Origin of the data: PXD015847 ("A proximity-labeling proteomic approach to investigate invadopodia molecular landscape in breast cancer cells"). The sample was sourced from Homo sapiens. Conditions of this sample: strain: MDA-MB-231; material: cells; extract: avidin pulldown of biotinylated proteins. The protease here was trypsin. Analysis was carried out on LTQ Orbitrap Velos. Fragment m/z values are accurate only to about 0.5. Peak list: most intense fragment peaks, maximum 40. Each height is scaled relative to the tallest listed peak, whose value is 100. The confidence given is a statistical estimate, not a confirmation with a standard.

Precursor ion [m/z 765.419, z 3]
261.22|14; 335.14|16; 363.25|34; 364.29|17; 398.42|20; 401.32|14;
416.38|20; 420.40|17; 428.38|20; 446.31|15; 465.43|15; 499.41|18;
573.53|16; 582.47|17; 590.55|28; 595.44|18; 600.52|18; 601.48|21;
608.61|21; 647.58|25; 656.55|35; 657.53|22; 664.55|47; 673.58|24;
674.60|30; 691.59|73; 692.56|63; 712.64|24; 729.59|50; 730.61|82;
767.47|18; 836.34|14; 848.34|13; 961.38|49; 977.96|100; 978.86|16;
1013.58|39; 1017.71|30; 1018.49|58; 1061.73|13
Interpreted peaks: 261.22 is y2, 601.48 is y5, 401.32 is y7++, 1061.73 is y9, 673.58 is y12++, 977.96 is y18++, 836.34 is b8, 961.38 is b18++, 1017.71 is b19++, 608.61 is b12-H2O++
Peptide: (ac)-NLAGPVEIIGNIMEISNLLNK
Confidence: long shot
Also possible: nothing close
Observed mass: 2293.235 Da